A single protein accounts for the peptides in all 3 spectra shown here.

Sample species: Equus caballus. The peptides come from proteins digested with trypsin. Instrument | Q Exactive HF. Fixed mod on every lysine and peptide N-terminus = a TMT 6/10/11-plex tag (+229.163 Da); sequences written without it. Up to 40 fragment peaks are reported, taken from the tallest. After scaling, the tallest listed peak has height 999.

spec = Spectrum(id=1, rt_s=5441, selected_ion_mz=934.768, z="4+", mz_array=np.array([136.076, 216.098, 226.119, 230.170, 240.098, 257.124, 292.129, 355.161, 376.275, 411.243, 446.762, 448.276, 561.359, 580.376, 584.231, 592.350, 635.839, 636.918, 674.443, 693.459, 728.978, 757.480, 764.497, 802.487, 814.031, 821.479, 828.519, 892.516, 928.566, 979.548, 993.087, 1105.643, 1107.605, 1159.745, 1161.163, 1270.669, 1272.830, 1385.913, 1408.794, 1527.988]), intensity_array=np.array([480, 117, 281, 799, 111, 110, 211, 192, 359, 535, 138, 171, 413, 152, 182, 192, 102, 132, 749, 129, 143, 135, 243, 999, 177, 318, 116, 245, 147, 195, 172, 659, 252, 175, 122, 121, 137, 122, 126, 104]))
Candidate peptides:
- AFLLM[Oxidation]ASQYQQPQENDVAALLKPISEK (confidence 99%)
Ion assignments:
- y1 +K, 376.275
- y3 +SE, 592.350
- y5 +PI, 802.487
- y6 +K, 1159.745
- y6++, 580.376
- y7 +L, 1272.830
- y7++, 636.918
- y8 +L, 1385.913
- y8++, 693.459
- y9++ +A, 728.978
- y10 +A, 1527.988
- y10++, 764.497
- y11++ +V, 814.031
- y13++ +ND, 928.566
- y14++ +E, 993.087
- y16++ +PQ, 1105.643
- b2 +AF, 448.276
- b3 +L, 561.359
- b4 +L, 674.443
- b5 +M[Oxidation], 821.479
- b6 +A, 892.516
- b7 +S, 979.548
- b8 +Q, 1107.605
- b9 +Y, 1270.669
- y17-NH3++, 1161.163
- b5-CH4SO, 757.480
- b6-CH4SO, 828.519
- internal SQ, 216.098
- internal QP, 226.119
- internal QQ, 257.124
- internal QY, 292.129
- internal PQE, 355.161
- internal PQEND, 584.231
- imm. Y, 136.076
- tag ion, 230.170

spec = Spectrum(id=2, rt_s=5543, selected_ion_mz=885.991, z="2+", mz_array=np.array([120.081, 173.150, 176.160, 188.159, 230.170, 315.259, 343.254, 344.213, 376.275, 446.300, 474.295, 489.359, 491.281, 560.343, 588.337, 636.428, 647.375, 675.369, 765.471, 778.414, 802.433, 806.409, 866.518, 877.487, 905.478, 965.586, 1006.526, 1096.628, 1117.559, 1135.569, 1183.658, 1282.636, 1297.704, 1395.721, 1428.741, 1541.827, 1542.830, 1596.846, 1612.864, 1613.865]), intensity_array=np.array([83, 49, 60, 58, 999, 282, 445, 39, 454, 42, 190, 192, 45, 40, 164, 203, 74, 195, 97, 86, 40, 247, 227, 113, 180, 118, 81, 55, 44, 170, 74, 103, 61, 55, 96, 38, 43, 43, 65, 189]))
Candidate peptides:
- LMNSMVTEFLK (confidence 99%)
Ion assignments:
- y1 +K, 376.275
- y2 +L, 489.359
- y3 +F, 636.428
- y4 +E, 765.471
- y5 +T, 866.518
- y6 +V, 965.586
- y7 +M, 1096.628
- y8 +S, 1183.658
- y9 +N, 1297.704
- y10 +M, 1428.741
- b1 +L, 343.254
- b2 +M, 474.295
- b3 +N, 588.337
- b4 +S, 675.369
- b5 +M, 806.409
- b6 +V, 905.478
- b7 +T, 1006.526
- b8 +E, 1135.569
- b9 +F, 1282.636
- b10 +L, 1395.721
- b8-H2O, 1117.559
- a1, 315.259
- a2, 446.300
- a3, 560.343
- a4, 647.375
- a5, 778.414
- prec-NH3++, 877.487
- imm. F, 120.081
- tag ion, 230.170

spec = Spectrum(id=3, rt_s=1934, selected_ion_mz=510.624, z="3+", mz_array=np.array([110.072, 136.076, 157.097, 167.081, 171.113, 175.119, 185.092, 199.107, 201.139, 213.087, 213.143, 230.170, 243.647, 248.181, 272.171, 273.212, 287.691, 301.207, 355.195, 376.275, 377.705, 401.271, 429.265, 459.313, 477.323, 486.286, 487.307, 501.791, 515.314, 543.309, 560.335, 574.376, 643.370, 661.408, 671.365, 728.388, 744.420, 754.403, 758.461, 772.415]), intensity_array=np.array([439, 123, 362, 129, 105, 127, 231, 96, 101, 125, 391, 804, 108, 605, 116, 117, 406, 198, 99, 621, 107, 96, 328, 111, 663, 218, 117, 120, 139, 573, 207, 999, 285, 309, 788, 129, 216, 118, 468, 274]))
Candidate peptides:
- AQGGQTPSPTK (confidence 99%)
Ion assignments:
- y1 +K, 376.275
- y2 +T, 477.323
- y3 +P, 574.376
- y3++, 287.691
- y4 +S, 661.408
- y5 +P, 758.461
- b1 +A, 301.207
- b2 +Q, 429.265
- b3 +G, 486.286
- b4 +G, 543.309
- b5 +Q, 671.365
- b6 +T, 772.415
- y2-H2O, 459.313
- b6-H2O, 754.403
- a1, 273.212
- a2, 401.271
- a4, 515.314
- a5, 643.370
- a6, 744.420
- internal PS-CO, 157.097
- internal PS-H2O, 167.081
- internal TP-CO, 171.113
- internal PS, 185.092
- internal TP, 199.107
- tag ion, 230.170

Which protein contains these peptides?
RNA-binding protein 24 (CAP2, A0A5F5PW32).

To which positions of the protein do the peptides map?
LMNSMVTEFLK (168-178), AFLLMASQYQQPQENDVAALLKPISEK (203-229), AQGGQTPSPTK (410-420).

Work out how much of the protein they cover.
covered=49; length=593 residues; coverage=8%